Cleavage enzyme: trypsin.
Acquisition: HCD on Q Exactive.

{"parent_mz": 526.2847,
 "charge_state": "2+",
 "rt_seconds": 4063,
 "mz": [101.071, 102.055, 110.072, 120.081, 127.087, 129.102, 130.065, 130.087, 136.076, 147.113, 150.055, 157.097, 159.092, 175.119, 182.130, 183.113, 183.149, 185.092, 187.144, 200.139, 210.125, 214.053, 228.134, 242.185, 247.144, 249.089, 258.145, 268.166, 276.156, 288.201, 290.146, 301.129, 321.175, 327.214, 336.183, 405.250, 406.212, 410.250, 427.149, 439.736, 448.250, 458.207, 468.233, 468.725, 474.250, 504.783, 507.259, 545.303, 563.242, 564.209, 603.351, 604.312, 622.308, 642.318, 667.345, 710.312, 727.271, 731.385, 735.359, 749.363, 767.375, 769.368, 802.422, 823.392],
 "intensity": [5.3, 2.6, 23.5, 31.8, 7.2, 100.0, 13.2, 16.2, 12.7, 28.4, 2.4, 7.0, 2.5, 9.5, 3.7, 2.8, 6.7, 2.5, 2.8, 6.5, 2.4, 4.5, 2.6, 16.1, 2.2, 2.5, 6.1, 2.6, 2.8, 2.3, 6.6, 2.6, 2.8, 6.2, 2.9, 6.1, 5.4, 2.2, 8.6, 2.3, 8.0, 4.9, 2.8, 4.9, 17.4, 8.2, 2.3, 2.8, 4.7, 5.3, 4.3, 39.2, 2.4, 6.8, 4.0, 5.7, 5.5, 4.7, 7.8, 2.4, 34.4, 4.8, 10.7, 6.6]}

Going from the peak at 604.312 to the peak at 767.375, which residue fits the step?
Between the peaks lies a gap of 163.063, matching tyrosine (Y), for which the residue mass is 163.063.

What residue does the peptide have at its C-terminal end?
K, lysine.

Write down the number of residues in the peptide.
Residue count: 8.

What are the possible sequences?
[+43.0058]-LKYPTC[+57.0215]VK
Assignment confidence: highly likely

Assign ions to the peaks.
129.102 (a(1)), 604.312 (y(5)), 767.375 (y(6)), 147.113 (y(1)), 130.087 (y(1)-NH3), 136.076 (imm(Y)), 448.250 (b(3)), 157.097 (b(1)), 406.212 (y(3)), 458.207 (int(PTC[+57.0215]V)), 545.303 (b(4)), 268.166 (b(2)-NH3), 749.363 (y(6)-H2O), 507.259 (y(4))